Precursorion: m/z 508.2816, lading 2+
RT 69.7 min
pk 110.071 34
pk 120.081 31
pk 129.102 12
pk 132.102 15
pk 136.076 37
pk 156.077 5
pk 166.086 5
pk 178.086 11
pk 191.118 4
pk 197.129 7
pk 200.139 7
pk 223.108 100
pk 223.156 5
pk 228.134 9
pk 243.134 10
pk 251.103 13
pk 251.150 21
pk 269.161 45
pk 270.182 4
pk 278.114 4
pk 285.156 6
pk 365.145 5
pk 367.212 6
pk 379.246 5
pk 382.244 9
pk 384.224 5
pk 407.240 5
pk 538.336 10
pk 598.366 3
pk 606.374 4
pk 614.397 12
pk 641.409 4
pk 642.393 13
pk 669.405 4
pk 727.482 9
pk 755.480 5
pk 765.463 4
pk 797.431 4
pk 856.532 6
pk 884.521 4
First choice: SYNLGVLHL
Certainty: 0.99
Alternative assignments: none close
Formula: C47H74N12O13; Calculated mass: 1014.5498 Da; Explained intensity: 66%; Bonds covered: 6 of 8; Protein: Protein sel-1 homolog 3 (SEL1L3, Q68CR1); Protein positions: 799-807; Measured neutral mass: 1014.549 Da; Stretches of unproven order: S1-Y2, G5-V6
Ion assignments:
m/z 110.071: imm(H)
m/z 132.102: y1
m/z 136.076: imm(Y)
m/z 200.139: internal NL-CO
m/z 223.108: a2
m/z 228.134: internal NL
m/z 251.103: b2
m/z 251.150: y2-H2O
m/z 269.161: y2
m/z 270.182: internal LGV
m/z 278.114: internal YN
m/z 285.156: internal NLG
m/z 365.145: b3
m/z 382.244: y3
m/z 384.224: internal NLGV
m/z 407.240: internal GVLH
m/z 538.336: y5
m/z 765.463: y7

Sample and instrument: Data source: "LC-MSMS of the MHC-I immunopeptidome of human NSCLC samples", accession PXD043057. The material is from Homo sapiens. Experimental condition: material: lung tumor tissue; clinical group: non-small cell lung carcinoma; extract: MHC class I immunoprecipitation (W6/32), eluted peptides. The peptides were analyzed without enzymatic digestion. MS/MS acquired on orbitrap.